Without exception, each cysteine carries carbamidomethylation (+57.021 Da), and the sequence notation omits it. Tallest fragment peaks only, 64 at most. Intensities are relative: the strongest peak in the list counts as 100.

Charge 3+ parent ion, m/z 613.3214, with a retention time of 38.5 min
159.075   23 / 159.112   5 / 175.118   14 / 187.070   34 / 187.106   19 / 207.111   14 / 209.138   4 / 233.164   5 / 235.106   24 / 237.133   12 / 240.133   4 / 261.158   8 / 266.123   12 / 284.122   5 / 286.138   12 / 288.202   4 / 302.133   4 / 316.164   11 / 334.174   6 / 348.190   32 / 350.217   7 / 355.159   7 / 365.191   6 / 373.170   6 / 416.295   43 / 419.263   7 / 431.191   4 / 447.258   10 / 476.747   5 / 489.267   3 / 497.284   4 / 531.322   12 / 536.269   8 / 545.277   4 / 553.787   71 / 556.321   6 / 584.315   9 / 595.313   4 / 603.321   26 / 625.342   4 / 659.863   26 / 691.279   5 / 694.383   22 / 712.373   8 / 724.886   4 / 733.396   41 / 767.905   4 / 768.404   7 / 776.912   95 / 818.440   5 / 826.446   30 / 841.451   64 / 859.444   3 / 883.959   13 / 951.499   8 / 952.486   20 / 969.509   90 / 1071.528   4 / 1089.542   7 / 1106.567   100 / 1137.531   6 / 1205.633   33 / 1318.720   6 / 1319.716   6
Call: ADVSFLVHQFYDKIR (secure, 99%)
Modifications: none | Formula: C86H128N22O23 | Precursor error: -5.4 ppm | Share of listed intensity explained: 93% | From protein: Globin (Fjoh_1581, A5FJK5) | Protein positions: 9-23 | Residues the ladder does not order: none
Annotated peaks: y1 175.118, y2 288.202, y3 416.295, y4 531.322, y5 694.383, y6 841.451, y7 969.509, y8 1106.567, y8²⁺ 553.787, y9 1205.633, y9²⁺ 603.321, y10 1318.720, y10²⁺ 659.863, y11²⁺ 733.396, y12²⁺ 776.912, y13²⁺ 826.446, y14²⁺ 883.959, b2 187.070, b3 286.138, b4 373.170, y7-H2O 951.499, y7-NH3 952.486, y7-NH3²⁺ 476.747, y8-NH3 1089.542, y8-NH3²⁺ 545.277, y11-NH3²⁺ 724.886, y12-H2O²⁺ 767.905, y12-NH3²⁺ 768.404, b4-H2O 355.159, a2 159.075, int(VS-CO) 159.112, int(VS) 187.106, int(SF-CO) 207.111, int(VH-CO) 209.138, int(FL-CO) 233.164, int(SF) 235.106, int(VH) 237.133, int(FL) 261.158, int(HQ) 266.123, int(DVS-H2O) 284.122, int(DVS) 302.133, int(VSF-H2O) 316.164, int(VSF) 334.174, int(SFL) 348.190, int(LVH) 350.217, int(VHQ) 365.191, int(VSFL) 447.258, int(FLVH) 497.284, y10 isotope 1319.716

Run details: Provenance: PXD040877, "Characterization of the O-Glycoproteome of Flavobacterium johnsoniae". In terms of species, the sample is from Flavobacterium johnsoniae UW101. Recorded for this sample: strain: UW101; material: soluble fraction; extract: SDS-PAGE gel bands, trypsin digest. Digestion: trypsin. MS instrument: Orbitrap Fusion Lumos.